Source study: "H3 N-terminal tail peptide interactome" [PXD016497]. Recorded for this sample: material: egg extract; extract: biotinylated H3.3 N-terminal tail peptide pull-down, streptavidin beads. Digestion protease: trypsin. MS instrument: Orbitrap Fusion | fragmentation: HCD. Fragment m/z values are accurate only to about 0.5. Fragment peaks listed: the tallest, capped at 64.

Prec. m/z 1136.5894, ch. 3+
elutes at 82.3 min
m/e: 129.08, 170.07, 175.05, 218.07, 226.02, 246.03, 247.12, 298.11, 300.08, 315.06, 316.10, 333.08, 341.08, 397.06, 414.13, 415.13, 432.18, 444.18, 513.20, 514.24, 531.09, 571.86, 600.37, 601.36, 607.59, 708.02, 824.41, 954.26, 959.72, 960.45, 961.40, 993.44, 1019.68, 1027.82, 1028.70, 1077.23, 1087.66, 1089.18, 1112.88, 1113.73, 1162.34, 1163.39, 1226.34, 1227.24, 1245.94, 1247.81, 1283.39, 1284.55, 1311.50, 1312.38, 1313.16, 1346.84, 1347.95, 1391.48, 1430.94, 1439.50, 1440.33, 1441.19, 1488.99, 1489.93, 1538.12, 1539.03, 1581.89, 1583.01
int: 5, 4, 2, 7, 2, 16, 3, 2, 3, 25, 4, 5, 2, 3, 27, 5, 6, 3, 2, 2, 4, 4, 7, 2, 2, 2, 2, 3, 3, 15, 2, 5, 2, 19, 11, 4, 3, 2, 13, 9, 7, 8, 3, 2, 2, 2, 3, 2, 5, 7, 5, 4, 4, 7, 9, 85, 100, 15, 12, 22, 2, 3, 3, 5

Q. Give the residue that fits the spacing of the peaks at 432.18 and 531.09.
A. Difference 98.91, in line with valine (V) (residue mass 99.07).

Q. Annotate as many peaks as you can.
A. 175.05 y1; 444.18 y3; 600.37 y5; 571.86 y11^2+; 1027.82 y20^2+; 1077.23 y21^2+; 1112.88 y22^2+; 1162.34 y23^2+; 1226.34 y24^2+; 1283.39 y25^2+; 1439.50 y29^2+; 1488.99 y30^2+; 1581.89 y32^2+; 246.03 b2; 333.08 b3; 432.18 b4; 531.09 b5; 1430.94 y29-NH3^2+; 315.06 b3-H2O; 414.13 b4-H2O; 513.20 b5-H2O; 514.24 b5-NH3; 1089.18 b22-H2O^2+; 218.07 a2; 601.36 y5 iso1

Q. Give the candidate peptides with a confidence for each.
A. NMSVVPSAGNQVAVPTALNNMVAPVSGSDVGIRR (99%)

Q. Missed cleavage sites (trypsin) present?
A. 1, located after R33.

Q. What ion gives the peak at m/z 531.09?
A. m/z 531.09: b5, the first 5 residues (NMSVV), charge 1+.